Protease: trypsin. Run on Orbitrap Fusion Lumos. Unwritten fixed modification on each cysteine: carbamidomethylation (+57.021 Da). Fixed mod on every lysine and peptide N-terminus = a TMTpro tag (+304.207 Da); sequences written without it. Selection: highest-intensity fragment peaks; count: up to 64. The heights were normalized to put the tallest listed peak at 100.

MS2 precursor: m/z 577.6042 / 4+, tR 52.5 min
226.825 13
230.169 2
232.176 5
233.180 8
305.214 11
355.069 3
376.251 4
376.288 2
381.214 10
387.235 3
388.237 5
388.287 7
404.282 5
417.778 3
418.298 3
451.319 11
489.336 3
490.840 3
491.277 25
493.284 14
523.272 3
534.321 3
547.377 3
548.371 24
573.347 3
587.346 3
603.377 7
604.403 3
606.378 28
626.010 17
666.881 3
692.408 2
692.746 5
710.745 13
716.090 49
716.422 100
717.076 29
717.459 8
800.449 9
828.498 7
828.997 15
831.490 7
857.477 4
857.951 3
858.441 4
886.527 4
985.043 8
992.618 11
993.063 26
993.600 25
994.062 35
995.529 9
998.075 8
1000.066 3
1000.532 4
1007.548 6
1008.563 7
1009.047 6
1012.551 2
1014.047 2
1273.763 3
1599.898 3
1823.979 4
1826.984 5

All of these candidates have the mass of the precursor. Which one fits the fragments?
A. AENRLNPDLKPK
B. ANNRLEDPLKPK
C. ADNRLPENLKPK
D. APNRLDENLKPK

ADNRLPENLKPK, choice C. b and y ions matched to peaks: 6 for A, 6 for B, 10 for C and 7 for D.

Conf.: very high, 99%
Fragment assignments: 451.319: y1, 548.371: y2, 490.840: y3^2, 547.377: y4^2, 604.403: y5^2, 606.378: y10^3, 376.251: b1, 491.277: b2, 381.214: b4^2, 587.346: b10^3, 857.477: b5-NH3, 573.347: parent-NH3^4, 305.214: whole tag